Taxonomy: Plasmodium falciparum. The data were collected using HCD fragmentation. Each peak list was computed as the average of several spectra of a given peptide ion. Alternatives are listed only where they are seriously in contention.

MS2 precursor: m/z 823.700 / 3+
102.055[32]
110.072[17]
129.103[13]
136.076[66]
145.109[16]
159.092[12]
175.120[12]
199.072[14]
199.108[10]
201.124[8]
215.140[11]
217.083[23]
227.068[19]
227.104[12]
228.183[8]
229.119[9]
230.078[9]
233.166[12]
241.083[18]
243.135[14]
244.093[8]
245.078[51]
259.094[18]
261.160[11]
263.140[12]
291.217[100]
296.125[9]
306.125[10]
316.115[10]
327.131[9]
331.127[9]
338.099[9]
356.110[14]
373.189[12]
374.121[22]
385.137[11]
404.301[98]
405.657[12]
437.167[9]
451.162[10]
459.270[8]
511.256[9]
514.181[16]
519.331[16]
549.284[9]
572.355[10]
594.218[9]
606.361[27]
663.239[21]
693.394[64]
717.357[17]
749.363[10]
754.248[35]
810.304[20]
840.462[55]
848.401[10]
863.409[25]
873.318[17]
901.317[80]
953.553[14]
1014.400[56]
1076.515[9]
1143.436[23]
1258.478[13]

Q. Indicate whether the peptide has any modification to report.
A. The answer is yes: an iTRAQ 4-plex tag on the N-terminus, carbamidomethylation on C2, carbamidomethylation on C3, carbamidomethylation on C4 and an iTRAQ 4-plex tag on K17.

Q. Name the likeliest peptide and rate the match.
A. (+144.10)-EC(+57.02)C(+57.02)C(+57.02)FIEDEELFSSDIK(+144.10) - confident, 99%

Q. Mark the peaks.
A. y1 (291.22), y2 (404.30), b5 (901.32), y5 (693.39), b6 (1014.40), y6 (840.46), int. ED (245.08), b4 (754.25), E immonium (102.06), y4 (606.36), b7 (1143.44), int. ED-CO (217.08), int. EDE (374.12), int. ED-H2O (227.07), int. EE-H2O (241.08), int. EE (259.09), a5 (873.32), intact tag (145.11), y3 (519.33), int. IE (243.14), int. EDE-H2O (356.11), y7 (953.55), b8 (1258.48), int. FI-CO (233.17), int. IE-CO (215.14), int. FI (261.16), int. DI (229.12), b3 (594.22), int. FSSD (437.17), int. DI-CO (201.12)

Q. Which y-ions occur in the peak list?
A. y1, y2, y3, y4, y5, y6 and y7.

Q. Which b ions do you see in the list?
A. b3, b4, b5, b6, b7 and b8.